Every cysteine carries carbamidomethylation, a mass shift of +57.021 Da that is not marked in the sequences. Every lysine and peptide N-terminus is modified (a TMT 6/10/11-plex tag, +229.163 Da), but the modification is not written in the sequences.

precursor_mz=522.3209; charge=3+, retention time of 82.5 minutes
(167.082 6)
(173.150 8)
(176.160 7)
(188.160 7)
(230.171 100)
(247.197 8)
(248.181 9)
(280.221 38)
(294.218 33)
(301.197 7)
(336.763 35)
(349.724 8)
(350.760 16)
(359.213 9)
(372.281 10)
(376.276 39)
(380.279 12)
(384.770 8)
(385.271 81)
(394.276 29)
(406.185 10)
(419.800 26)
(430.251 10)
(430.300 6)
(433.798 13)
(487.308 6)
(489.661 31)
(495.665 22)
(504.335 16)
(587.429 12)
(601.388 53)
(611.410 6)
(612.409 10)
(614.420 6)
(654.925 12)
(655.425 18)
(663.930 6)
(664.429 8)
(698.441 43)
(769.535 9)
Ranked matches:
#1 KLS(ph)PPQK, near certain, 99%
Modifications: phosphorylation on S3
Elemental formula: C60[13C]12H125N13[15N]3O19P
Theoretical neutral mass: 1563.9358 Da
Precursor error: +3.2 ppm
Intensity explained: 59%
Bonds covered: 6 of 6
Protein's organism: Mus musculus
Assigned peaks: 376.276 -> y1, 504.335 -> y2, 601.388 -> y3, 301.197 -> y3++, 698.441 -> y4, 349.724 -> y4++, 587.429 -> b1, 294.218 -> b1++, 350.760 -> b2++, 487.308 -> y2-NH3, 769.535 -> b3-H3PO4, 385.271 -> b3-H3PO4++, 433.798 -> b4-H3PO4++, 489.661 -> prec-H3PO4+++, 230.171 -> tag ion

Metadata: The sample is from Mus musculus. Neurons lysed in SDS buffer with phosphatase inhibitors, lyophilized, trypsin digested, TMT10plex labelled, pooled, phosphopeptide enriched, fractionated by hydrophilic ion chromatography, analysed by nano LC-MS/MS on a Q Exactive. Protein cleavage by trypsin. For these measurements the instrument was Q Exactive and fragmentation was done by HCD.